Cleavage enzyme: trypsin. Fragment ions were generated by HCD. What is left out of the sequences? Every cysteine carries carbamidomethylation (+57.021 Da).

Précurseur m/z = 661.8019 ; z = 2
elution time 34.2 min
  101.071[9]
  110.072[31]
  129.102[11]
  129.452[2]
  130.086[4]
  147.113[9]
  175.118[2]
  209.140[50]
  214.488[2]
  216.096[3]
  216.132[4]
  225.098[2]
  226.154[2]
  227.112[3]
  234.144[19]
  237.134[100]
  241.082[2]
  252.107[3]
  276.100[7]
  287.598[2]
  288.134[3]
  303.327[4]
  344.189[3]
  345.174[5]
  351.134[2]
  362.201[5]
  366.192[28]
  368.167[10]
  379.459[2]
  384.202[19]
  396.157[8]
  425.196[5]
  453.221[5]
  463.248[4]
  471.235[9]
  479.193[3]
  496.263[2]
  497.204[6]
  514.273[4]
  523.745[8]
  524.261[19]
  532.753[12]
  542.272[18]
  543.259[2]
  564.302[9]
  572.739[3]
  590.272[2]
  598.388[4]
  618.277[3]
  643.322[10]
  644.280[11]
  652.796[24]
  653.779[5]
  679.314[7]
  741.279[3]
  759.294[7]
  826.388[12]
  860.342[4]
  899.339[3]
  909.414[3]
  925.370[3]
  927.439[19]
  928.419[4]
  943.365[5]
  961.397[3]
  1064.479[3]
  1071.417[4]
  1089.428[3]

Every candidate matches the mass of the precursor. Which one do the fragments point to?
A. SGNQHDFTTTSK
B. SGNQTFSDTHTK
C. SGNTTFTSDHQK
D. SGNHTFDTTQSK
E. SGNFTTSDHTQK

Choose D, SGNHTFDTTQSK.

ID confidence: very strong
Matched peaks:
imm(Q)	101.07
imm(H)	110.07
y1-H2O	129.10
y1-NH3	130.09
y1	147.11
y2-H2O	216.13
y2	234.14
y3-H2O	344.19
y3-NH3	345.17
y3	362.20
a4	368.17
b4	396.16
y4	463.25
b5-H2O	479.19
b5	497.20
y9-H2O^2	523.75
y9^2	532.75
y5	564.30
y11^2	618.28
b6	644.28
p-H2O^2	652.80
y6	679.31
b7-H2O	741.28
b7	759.29
y7	826.39
b8	860.34
y8-H2O	909.41
y8	927.44
b9	961.40
y9	1064.48